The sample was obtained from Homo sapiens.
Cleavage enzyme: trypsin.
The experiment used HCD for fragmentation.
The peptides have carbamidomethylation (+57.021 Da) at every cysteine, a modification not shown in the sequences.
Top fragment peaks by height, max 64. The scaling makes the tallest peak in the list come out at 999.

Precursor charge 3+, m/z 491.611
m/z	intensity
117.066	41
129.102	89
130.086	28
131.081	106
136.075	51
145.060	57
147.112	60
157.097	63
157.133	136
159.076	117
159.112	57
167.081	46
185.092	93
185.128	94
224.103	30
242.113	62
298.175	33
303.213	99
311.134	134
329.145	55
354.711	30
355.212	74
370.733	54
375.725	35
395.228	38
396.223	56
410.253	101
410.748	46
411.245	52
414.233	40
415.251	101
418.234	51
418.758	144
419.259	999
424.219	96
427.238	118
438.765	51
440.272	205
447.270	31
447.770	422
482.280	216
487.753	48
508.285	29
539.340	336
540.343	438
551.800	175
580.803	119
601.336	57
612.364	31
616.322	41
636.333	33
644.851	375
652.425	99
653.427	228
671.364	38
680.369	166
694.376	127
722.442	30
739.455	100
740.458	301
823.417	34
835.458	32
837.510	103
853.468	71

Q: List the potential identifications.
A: LASVSADAEVARRK
Confidence in the match: 99%

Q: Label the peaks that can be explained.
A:
m/z 129.102: y1-H2O
m/z 130.086: y1-NH3
m/z 147.112: y1
m/z 157.133: a2
m/z 185.128: b2
m/z 303.213: y2
m/z 370.733: y6-H2O++
m/z 415.251: y7++
m/z 508.285: y9++
m/z 551.800: y10++
m/z 601.336: y11++
m/z 636.333: y12-NH3++
m/z 644.851: y12++
m/z 671.364: y13-H2O++
m/z 680.369: y13++

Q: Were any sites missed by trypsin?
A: Yes, 2: after R12 and R13.